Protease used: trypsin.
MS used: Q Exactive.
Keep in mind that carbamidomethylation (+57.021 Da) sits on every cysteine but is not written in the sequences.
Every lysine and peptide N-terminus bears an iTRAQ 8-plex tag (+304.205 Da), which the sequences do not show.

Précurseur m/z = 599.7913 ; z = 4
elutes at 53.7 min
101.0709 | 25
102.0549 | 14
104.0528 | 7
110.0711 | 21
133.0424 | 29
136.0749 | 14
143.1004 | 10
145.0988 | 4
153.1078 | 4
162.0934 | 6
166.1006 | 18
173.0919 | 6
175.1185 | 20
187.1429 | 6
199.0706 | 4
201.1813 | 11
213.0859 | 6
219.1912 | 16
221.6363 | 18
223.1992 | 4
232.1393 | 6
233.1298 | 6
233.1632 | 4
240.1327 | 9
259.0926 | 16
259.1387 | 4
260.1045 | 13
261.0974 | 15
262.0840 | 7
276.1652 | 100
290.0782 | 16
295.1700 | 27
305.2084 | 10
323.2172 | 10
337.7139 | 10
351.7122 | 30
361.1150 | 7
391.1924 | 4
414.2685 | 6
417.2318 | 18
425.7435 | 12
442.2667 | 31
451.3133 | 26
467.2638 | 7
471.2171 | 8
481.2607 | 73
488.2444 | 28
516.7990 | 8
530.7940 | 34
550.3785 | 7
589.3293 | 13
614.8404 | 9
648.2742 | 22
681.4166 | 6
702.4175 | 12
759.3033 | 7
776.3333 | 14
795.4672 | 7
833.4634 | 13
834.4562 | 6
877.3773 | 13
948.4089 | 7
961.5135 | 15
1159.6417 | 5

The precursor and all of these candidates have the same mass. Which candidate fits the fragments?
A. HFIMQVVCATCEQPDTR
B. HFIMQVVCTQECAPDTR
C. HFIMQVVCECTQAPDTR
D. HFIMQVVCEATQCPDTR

Answer: D (HFIMQVVCEATQCPDTR). How many b and y ions does each candidate match? 16 for A, 16 for B, 17 for C and 20 for D.

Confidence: 99%
Fragment ions:
m/z 175.12: y1 +R
m/z 276.17: y2 +T
m/z 391.19: y3 +D
m/z 488.24: y4 +P
m/z 648.27: y5 +C
m/z 776.33: y6 +Q
m/z 877.38: y7 +T
m/z 948.41: y8 +A
m/z 442.27: b1 +H
m/z 221.64: b1²⁺
m/z 589.33: b2 +F
m/z 295.17: b2²⁺
m/z 702.42: b3 +I
m/z 351.71: b3²⁺
m/z 833.46: b4 +M
m/z 417.23: b4²⁺
m/z 961.51: b5 +Q
m/z 481.26: b5²⁺
m/z 530.79: b6²⁺ +V
m/z 1159.64: b7 +V
m/z 259.14: y2-NH3
m/z 471.22: y4-NH3
m/z 759.30: y6-NH3
m/z 414.27: a1
m/z 173.09: internal AT
m/z 213.09: internal PD
m/z 260.10: internal MQ
m/z 262.08: internal CE-CO
m/z 290.08: internal CE
m/z 361.12: internal CEA
m/z 101.07: Imm-Q
m/z 102.05: Imm-E
m/z 104.05: Imm-M
m/z 110.07: Imm-H
m/z 133.04: Imm-C(cam)
m/z 305.21: intact tag